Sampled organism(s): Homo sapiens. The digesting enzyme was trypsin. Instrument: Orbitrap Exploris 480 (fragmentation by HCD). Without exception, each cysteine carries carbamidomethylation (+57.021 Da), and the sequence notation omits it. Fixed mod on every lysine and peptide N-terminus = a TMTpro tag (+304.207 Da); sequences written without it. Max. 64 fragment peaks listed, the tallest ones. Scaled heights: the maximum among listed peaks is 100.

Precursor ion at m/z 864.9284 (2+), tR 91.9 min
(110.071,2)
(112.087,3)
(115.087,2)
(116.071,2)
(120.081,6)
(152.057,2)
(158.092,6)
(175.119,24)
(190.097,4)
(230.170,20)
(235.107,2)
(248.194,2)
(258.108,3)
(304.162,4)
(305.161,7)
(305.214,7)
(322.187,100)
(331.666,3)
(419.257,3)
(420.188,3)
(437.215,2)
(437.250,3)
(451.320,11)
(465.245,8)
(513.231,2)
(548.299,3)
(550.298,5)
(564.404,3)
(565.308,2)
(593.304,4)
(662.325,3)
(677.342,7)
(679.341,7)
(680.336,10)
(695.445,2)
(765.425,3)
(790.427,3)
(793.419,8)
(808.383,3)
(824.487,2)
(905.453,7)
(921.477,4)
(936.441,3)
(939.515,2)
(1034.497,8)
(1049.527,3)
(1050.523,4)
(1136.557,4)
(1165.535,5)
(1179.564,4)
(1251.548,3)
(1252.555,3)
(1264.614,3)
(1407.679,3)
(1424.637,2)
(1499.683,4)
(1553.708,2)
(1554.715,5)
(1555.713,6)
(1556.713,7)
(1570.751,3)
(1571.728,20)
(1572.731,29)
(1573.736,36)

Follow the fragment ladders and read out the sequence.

The neutral mass of the precursor (m/z 864.9284, 2+) is 1727.842 Da.

y ladder, starting at 19.018 for water plus a proton, read from the C-terminus:
y1 175.119: +156.101 = R
y2 322.187: +147.068 = F
y3 437.215: +115.028 = D
y4 550.298: +113.083 = L/I
y5 679.341: +129.043 = E
y6 808.383: +129.042 = E
y7 936.441: +128.058 = Q
y8 1049.527: +113.086 = L/I
y9 1136.557: +87.030 = S
y10 1264.614: +128.057 = Q
Final y -> MH+: 464.24 = C(+57.02) with the terminal +304.21

b ions in order from the N-terminus, measured from a proton (1.007):
b1 465.245: +464.238 = C(+57.02) with the terminal +304.21
b2 593.304: +128.059 = Q
b3 680.336: +87.032 = S
b4 793.419: +113.083 = L/I
b5 921.477: +128.058 = Q
b6 1050.523: +129.046 = E
b7 1179.564: +129.041 = E
b9 1407.679: +228.115 = maybe D + L/I, or E + V; order not shown
How far from the last b ion to MH+ minus water? 303.16 = maybe F + R; order not shown

The matched peptide is CQSLQEELDFR, calculated mass 1727.847 Da. Telling L from I takes more than these masses.

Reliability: 99%
Assignments: y2 322.187, y1 175.119, b3 680.336, b1 465.245, b4 793.419, y2-NH3 305.161, whole tag 305.214, y5 679.341, y1-NH3 158.092, Imm-F 120.081, y4 550.298, b6 1050.523, b2 593.304, b5 921.477, y9 1136.557, b7 1179.564, b9 1407.679, a1 437.250, y7 936.441, Imm-R-NH3 112.087, y8 1049.527, y6 808.383, a4 765.425, QE internal 258.108, y10 1264.614, b3-H2O 662.325, y3-NH3 420.188, y3 437.215, a2 565.308